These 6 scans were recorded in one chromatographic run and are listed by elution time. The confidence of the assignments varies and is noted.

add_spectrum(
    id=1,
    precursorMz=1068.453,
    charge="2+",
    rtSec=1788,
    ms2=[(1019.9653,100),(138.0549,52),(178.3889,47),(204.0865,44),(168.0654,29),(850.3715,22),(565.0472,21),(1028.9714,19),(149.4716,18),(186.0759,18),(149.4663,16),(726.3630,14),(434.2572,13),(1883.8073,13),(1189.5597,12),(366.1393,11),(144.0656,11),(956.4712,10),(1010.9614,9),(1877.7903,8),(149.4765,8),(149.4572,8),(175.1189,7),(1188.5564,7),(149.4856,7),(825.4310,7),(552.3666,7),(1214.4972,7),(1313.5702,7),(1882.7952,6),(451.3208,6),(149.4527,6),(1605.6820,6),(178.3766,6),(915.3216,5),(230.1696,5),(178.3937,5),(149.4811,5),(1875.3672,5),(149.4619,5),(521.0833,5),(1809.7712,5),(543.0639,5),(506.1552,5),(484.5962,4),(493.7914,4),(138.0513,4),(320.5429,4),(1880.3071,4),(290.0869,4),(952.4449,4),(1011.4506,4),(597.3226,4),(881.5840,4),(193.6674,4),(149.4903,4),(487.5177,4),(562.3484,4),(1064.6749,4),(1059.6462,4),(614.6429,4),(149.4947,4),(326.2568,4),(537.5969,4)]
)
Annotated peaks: 175.12 y1, 850.37 y7, 434.26 b1, 597.32 b2, 726.36 b3, 825.43 b4, 956.47 b5, 1188.56 b7-H3PO4
Rank 1: [TMTpro]-EYEVMYS[Phospho]PSC[Carbamidomethyl]ETTR (prob. 0.90)
Monoisotopic mass: 2134.8913 Da
Source protein: La-related protein 4 (Larp4, Q8BWW4)

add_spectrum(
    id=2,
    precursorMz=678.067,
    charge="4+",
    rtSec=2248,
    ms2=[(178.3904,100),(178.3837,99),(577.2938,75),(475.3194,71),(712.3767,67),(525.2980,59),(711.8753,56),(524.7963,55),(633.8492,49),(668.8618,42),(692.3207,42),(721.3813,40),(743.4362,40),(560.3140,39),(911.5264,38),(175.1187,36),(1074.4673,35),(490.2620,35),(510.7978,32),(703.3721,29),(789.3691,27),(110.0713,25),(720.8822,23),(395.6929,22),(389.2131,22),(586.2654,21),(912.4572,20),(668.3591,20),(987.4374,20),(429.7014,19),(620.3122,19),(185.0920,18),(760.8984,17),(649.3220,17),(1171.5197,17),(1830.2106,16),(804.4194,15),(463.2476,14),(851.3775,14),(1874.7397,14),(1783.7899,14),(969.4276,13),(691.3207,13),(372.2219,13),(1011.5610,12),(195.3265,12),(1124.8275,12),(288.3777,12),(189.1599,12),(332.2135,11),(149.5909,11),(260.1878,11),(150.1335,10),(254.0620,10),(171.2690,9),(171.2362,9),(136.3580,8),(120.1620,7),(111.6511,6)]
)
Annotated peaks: 175.12 y1, 389.21 y3, 490.26 y4, 577.29 y5, 692.32 y6, 789.37 y7, 475.32 b2, 743.44 b5, 911.53 b7, 524.80 b8++, 560.31 b9++, 633.85 b10++, 720.88 b12++, 429.70 y8-H3PO4++, 987.44 y9-H3PO4, 1074.47 y10-H3PO4, 1171.52 y11-H3PO4, 586.27 y11-H3PO4++, 668.36 b11-H2O++, 711.88 b12-H2O++, 760.90 b13-NH3++, 185.09 internal-SP, 110.07 H immonium, 525.30 b8++ isotope, 712.38 b12-H2O++ isotope, 721.38 b12++ isotope
Rank 1: [TMTpro]-GLPNGPAHAFSSPSES[Phospho]PDSTVDR (prob. 0.98)
Monoisotopic mass: 2708.2404 Da
Source protein: Ankyrin repeat domain 50 (Ankrd50, F7BE84)

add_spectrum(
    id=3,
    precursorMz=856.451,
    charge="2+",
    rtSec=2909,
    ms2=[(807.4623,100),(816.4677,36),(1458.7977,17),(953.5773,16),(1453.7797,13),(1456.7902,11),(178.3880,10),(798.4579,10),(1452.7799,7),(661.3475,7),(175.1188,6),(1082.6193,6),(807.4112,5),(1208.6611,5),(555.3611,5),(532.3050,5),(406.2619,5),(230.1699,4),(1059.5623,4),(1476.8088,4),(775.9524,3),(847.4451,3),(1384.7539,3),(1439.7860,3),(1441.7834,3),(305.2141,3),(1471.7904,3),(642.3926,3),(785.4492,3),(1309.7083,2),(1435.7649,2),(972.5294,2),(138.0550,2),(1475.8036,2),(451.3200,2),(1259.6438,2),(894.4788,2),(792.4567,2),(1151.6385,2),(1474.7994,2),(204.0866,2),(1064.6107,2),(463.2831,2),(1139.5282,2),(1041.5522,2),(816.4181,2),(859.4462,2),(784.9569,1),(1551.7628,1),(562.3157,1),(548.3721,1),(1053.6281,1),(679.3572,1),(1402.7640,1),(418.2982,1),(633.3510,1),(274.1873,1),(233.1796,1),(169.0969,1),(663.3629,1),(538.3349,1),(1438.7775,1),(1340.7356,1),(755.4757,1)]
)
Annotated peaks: 175.12 y1, 274.19 y2, 555.36 y5, 642.39 y6, 755.48 y7, 953.58 y9, 1082.62 y10, 406.26 b1, 463.28 b2, 538.33 y5-NH3, 1064.61 y10-H2O, 1151.64 y11-H3PO4, 1208.66 y12-H3PO4, 532.31 b3-H3PO4, 661.35 b4-H3PO4, 859.45 b6-H3PO4, 972.53 b7-H3PO4, 1059.56 b8-H3PO4, 1139.53 b8-H2O, 1340.74 b11-H3PO4, 807.46 parent-H3PO4++, 847.45 parent-H2O++, 169.10 internal-PA, 305.21 cleaved tag
Rank 1: [TMTpro]-TGS[Phospho]EPTLSPALVR (prob. 0.99)
Monoisotopic mass: 1710.8878 Da
Source protein: Breast cancer anti-estrogen resistance protein 3 homolog (Bcar3, Q9QZK2)

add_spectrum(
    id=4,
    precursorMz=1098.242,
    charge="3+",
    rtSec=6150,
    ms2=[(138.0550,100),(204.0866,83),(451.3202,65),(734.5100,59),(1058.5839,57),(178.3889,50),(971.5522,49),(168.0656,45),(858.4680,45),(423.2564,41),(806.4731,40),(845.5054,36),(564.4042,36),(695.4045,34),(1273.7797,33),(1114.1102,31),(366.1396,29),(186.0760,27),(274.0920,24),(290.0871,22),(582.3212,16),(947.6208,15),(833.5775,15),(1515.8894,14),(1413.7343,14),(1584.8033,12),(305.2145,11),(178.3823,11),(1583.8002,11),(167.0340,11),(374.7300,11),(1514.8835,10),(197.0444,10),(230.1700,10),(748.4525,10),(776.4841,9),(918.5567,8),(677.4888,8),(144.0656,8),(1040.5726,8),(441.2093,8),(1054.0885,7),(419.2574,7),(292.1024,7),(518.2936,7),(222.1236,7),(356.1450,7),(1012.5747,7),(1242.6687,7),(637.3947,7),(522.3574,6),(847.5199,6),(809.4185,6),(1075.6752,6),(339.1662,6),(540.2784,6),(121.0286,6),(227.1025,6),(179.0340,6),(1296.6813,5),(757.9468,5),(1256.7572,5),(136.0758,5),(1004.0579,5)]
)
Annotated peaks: 451.32 y1, 564.40 y2, 677.49 y3, 734.51 y4, 833.58 y5, 947.62 y6, 1075.68 y7, 1273.78 y9, 637.39 y9++, 1514.88 y12, 757.95 y12++, 806.47 y13++, 419.26 b1, 582.32 b2, 695.40 b3, 858.47 b4, 971.55 b5, 1058.58 b6, 1242.67 b8, 1413.73 b10, 1256.76 y9-NH3, 1040.57 b6-H2O, 1583.80 b12-H3PO4, 339.17 internal-PPGS, 441.21 internal-PTQN, 540.28 internal-PTQNV, 136.08 Y immonium, 305.21 cleaved tag, 1515.89 y12 isotope, 1584.80 b12-H3PO4 isotope
Rank 1: [TMTpro]-NYLYLSPSGNTS[Phospho]PPGSPTQNVGLLK[TMTpro] (prob. 0.85); alternatively [TMTpro]-NYLYLSPSGNT[Phospho]SPPGSPTQNVGLLK[TMTpro] (prob. 0.10)
Same sequence; the site is what is uncertain.
Monoisotopic mass: 3291.7038 Da
Source protein: Tumor protein D52 (Tpd52, Q62393)

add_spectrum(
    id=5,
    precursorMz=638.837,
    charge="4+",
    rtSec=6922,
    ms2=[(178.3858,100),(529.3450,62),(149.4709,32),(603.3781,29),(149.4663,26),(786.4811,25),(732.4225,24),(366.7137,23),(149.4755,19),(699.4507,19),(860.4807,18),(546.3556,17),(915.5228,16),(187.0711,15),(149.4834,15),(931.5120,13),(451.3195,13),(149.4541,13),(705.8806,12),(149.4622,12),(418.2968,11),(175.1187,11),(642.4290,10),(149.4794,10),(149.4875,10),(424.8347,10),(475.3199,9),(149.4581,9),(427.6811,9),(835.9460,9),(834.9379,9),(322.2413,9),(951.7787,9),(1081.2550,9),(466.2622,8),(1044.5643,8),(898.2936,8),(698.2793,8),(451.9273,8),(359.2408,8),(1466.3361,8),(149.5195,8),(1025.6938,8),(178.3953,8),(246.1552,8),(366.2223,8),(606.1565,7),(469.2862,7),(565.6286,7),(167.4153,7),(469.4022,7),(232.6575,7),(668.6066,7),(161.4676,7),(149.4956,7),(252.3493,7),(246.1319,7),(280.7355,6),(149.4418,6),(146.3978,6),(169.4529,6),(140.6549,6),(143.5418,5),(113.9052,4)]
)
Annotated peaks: 175.12 y1, 246.16 y2, 359.24 y3, 529.35 y5, 642.43 y6, 699.45 y7, 786.48 y8, 915.52 y9, 418.30 b1, 475.32 b2, 546.36 b3, 603.38 b4, 732.42 b5, 860.48 b6, 931.51 b7, 705.88 y14-H3PO4++
Rank 1: [TMTpro]-LGAGEQALS[Phospho]PSLEESGLGLLAR (prob. 0.80); alternatively [TMTpro]-LGAGEQALSPS[Phospho]LEESGLGLLAR (prob. 0.20)
Same sequence; the site is what is uncertain.
Source protein: Trinucleotide repeat-containing gene 18 protein (Tnrc18, Q80WC3)

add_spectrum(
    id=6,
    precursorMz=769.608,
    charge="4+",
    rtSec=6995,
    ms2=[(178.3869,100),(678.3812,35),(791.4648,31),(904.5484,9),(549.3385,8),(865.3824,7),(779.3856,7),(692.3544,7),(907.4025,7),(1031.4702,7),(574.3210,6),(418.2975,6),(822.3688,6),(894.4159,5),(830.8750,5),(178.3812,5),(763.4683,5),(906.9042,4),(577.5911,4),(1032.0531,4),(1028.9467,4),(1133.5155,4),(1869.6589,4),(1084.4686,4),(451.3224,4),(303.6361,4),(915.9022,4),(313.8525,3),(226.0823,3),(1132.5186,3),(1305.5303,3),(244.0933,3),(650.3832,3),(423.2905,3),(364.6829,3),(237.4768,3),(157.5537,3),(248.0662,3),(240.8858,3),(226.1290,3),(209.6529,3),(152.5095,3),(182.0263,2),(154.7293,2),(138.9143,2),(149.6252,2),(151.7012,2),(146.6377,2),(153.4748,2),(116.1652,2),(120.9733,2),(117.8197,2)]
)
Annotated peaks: 692.35 y5, 779.39 y6, 894.42 y7, 1031.47 y8, 1132.52 y9, 830.88 y14++, 418.30 b1, 549.34 b2, 678.38 b3, 791.46 b4, 904.55 b5, 865.38 y15-H3PO4++, 915.90 y16-H3PO4++, 650.38 a3, 763.47 a4, 1133.52 y9 isotope
Rank 1: [TMTpro]-LMELLNETS[Phospho]PSSQETHDSPFC[Carbamidomethyl]LR (prob. 0.90)
Monoisotopic mass: 3074.4051 Da

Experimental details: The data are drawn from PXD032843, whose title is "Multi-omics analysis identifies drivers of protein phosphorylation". Species: Mus musculus. The study asks which genetic factors drive protein phosphorylation across genetically diverse mice. Heart, kidney and liver from one male and one female mouse of each of 58 Collaborative Cross strains were profiled for proteins, phosphopeptides and transcripts. Phosphorylation QTL were mapped and mediation analysis identified kinases and other regulators. Each run is a TMT multiplex of many mice. Sample conditions: strain: Collaborative Cross strains (mixed in multiplex); material: kidney; treatment: fasted 6 hours; extract: Fe-NTA phosphopeptide enrichment; multiplexed samples: male and female mice of 58 Collaborative Cross strains plus pooled reference. Digestion enzyme: trypsin. The technique used to fragment the peptides was HCD.